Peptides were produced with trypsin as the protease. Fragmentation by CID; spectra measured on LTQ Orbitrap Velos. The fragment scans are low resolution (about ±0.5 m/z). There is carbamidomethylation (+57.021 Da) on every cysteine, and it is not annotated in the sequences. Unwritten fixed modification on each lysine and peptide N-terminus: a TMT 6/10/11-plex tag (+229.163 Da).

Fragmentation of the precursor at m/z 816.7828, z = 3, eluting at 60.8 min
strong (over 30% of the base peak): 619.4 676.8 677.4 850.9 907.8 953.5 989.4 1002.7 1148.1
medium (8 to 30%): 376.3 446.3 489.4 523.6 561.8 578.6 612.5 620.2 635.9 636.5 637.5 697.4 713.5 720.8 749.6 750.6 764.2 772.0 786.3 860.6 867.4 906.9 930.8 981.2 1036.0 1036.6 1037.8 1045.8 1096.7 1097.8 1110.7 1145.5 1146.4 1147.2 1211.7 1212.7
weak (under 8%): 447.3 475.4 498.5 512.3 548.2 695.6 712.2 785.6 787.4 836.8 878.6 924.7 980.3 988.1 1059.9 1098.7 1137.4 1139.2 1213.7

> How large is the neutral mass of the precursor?
Applying (m/z − 1.00728) × 3 yields 2447.327 Da.

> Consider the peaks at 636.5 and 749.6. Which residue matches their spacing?
The peaks are 113.1 apart, matching leucine or isoleucine (L/I) with residue mass 113.1.

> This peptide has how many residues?
15 residues in total.

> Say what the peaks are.
376.3 (y1); 489.4 (y2); 636.5 (y3); 749.6 (y4); 878.6 (y5); 1096.7 (y7); 1211.7 (y8); 713.5 (y10 2+); 1059.9 (y14 2+); 446.3 (b2); 860.6 (b4); 512.3 (b5 2+); 619.4 (b7 2+); 676.8 (b8 2+); 850.9 (b11 2+); 906.9 (b12 2+); 475.4 (a3); 447.3 (b2 M+1); 637.5 (y3 M+1); 750.6 (y4 M+1); 1097.8 (y7 M+1); 1212.7 (y8 M+1)

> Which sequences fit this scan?
TDGKYVDDSMELFIK
Est. probability: 99%